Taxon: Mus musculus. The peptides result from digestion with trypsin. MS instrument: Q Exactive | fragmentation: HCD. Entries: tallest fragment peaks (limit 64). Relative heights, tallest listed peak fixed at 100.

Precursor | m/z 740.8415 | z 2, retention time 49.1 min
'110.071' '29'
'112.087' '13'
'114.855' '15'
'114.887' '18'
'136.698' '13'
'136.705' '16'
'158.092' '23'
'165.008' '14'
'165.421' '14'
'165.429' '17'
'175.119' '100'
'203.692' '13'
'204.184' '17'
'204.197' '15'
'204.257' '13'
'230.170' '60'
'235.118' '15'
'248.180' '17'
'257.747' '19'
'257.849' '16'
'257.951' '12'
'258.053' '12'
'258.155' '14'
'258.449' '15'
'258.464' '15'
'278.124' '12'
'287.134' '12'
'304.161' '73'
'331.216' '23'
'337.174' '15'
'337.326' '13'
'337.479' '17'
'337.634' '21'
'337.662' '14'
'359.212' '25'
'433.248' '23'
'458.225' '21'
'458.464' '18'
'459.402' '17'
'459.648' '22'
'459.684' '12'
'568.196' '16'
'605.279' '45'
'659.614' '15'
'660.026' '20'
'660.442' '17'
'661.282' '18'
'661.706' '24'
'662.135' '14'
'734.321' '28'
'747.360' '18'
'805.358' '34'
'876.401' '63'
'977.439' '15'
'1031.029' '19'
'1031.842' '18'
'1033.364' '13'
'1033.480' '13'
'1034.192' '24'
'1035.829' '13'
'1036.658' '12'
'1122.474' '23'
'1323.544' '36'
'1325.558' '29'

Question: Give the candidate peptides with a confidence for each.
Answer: (tmt)-EMDEAATAEER - 99%

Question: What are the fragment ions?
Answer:
112.09  imm. R-NH3
158.09  y1-NH3
175.12  y1
230.17  whole tag
287.13  y2-NH3
304.16  y2
331.22  a1
359.21  b1
605.28  b3
734.32  b4
747.36  y7
805.36  b5
876.40  b6
977.44  b7
1122.47  y10

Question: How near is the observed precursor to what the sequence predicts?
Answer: -2.0 ppm, based on a calculated m/z of 740.8430.